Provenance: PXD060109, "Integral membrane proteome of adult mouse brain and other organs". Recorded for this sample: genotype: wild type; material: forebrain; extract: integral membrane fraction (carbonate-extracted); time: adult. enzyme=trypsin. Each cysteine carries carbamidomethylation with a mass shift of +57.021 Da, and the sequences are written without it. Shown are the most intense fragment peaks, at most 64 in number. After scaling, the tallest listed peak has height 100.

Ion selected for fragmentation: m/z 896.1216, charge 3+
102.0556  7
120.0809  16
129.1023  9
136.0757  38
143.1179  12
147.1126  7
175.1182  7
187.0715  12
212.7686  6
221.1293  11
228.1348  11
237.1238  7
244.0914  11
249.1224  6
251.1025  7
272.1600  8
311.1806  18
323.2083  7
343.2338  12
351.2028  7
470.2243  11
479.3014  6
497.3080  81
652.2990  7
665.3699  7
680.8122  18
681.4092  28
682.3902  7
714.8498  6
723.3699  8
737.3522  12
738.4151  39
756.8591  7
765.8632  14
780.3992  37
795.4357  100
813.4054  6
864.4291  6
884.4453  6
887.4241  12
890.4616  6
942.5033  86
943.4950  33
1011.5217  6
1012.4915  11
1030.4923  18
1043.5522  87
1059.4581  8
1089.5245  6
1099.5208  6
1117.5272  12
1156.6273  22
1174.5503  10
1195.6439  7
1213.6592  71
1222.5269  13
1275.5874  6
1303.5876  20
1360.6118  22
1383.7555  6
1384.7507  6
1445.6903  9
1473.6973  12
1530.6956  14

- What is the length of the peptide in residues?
  A total of 28 residues.

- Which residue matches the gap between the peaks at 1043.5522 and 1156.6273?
  The peaks are 113.0751 apart, matching leucine or isoleucine (L/I) with residue mass 113.0841.

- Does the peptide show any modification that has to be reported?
  No, none.

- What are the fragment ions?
  y1 +K = 147.1126 | y3 +PV = 343.2338 | y5 +PG = 497.3080 | y8 +GPS = 738.4151 | y9 +G = 795.4357 | y10 +F = 942.5033 | y11 +T = 1043.5522 | y12 +L = 1156.6273 | y13 +G = 1213.6592 | y15 +GL = 1383.7555 | b3 +GPR = 311.1806 | b7 = 665.3699 | b8 +D = 780.3992 | b10 +YS = 1030.4923 | b11 +S = 1117.5272 | b12 +G = 1174.5503 | b13 +E = 1303.5876 | b13(2+) = 652.2990 | b14 +G = 1360.6118 | b14(2+) = 680.8122 | b15 +L = 1473.6973 | b15(2+) = 737.3522 | b16(2+) +G = 765.8632 | y1-H2O = 129.1023 | y13-H2O = 1195.6439 | b10-H2O = 1012.4915 | b11-H2O = 1099.5208 | b16-H2O(2+) = 756.8591 | b17-H2O(2+) = 813.4054 | a11 = 1089.5245 | a13 = 1275.5874 | int(GE) = 187.0715 | int(TF-CO) = 221.1293 | int(GLG) = 228.1348 | int(GEG) = 244.0914 | int(TF) = 249.1224 | int(YS) = 251.1025 | int(GLT) = 272.1600 | int(PGPV) = 351.2028 | int(PGSLD) = 470.2243 | immonium E = 102.0556 | immonium F = 120.0809 | immonium Y = 136.0757 | y15 isotope = 1384.7507

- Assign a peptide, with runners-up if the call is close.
  GPRPGSLDYSSGEGLGLTFGGPSPGPVK - very high, 99%

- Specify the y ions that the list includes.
  y1, y3, y5, y8, y9, y10, y11, y12, y13 and y15.